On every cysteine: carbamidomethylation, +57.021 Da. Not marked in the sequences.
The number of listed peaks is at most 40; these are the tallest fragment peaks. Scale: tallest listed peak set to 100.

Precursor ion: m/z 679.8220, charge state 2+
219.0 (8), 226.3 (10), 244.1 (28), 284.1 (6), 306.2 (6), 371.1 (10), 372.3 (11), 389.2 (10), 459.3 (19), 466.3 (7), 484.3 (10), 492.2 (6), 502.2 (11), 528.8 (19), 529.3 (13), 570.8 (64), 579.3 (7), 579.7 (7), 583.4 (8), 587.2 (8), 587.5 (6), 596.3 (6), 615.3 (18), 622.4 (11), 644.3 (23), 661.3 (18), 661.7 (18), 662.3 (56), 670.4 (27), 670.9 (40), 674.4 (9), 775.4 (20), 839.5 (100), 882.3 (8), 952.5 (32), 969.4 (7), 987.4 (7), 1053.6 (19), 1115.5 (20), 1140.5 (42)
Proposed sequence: SMSTLCGYSKPK, 99%
Calculated monoisotopic mass: 1357.6370 Da; Precursor error: -5.6 ppm; Bond coverage: 8 of 11; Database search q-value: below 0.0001; From protein: P-type Ca(2+) transporter (AB1Y20_021595, A0AB34JMQ3); Location: 526-537; Protein's organism: Prymnesium parvum; Measured neutral mass: 1357.629 Da
Annotation: y7 at 839.5; y10++ at 570.8; b6-H2O at 662.3; y10 at 1140.5; prec-H2O++ at 670.9; y8 at 952.5; y2 at 244.1; b10 at 1115.5; y4 at 459.3; y9 at 1053.6; b5-H2O at 502.2; y3 at 372.3; y5 at 622.4; b4-H2O at 389.2; b8-H2O at 882.3; b2 at 219.0; b9 at 987.4; b9-H2O at 969.4; a5 at 492.2; b3 at 306.2

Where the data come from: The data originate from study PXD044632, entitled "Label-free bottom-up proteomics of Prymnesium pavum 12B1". The material is from Prymnesium parvum. Sample conditions: strain: 12B1; material: lyophilized cell pellet; extract: tryptic peptides (urea/SDS lysate). Digestion enzyme: trypsin. Spectra were recorded on Orbitrap Fusion using CID fragmentation. Fragments were measured at unit resolution, so match them within 0.5 m/z.